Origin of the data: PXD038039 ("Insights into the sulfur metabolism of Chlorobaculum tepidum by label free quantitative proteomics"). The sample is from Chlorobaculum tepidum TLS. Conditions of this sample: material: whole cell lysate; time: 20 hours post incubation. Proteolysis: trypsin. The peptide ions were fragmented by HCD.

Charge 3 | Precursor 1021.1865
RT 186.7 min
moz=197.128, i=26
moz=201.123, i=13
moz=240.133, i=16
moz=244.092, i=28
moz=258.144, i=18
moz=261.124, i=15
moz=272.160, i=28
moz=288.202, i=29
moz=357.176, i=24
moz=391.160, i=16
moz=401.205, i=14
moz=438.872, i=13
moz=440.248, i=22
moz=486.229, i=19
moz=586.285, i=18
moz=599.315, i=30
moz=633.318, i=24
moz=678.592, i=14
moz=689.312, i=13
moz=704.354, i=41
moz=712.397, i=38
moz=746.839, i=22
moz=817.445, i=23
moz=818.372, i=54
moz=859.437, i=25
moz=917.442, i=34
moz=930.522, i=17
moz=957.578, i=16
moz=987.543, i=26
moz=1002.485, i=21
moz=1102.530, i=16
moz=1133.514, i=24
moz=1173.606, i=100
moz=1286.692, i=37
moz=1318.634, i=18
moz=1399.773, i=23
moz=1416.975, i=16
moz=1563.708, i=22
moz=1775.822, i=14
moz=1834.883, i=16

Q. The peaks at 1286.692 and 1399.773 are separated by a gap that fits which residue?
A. Spacing 113.081 -> leucine or isoleucine (L/I), residue mass 113.084.

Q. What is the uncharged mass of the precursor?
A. Multiplying (m/z − 1.00728) by 3 gives a neutral mass of 3060.538 Da.

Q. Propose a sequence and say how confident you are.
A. RDDVLLM[+15.9949]QDAGFDAVLIGEGLLASEELR 0.99

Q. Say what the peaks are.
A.
1173.61: y11
704.35: y6
712.40: b6
1286.69: y12
599.32: b5
288.20: y2
244.09: internal-QD
272.16: internal-LAS
987.54: y9
859.44: b7
357.18: internal-IGEG
633.32: y5
1399.77: y13
817.45: y7
1563.71: b14
746.84: b13++
486.23: b4
930.52: y8
391.16: internal-DAGF
261.12: internal-LM[+15.9949]
401.21: internal-LASE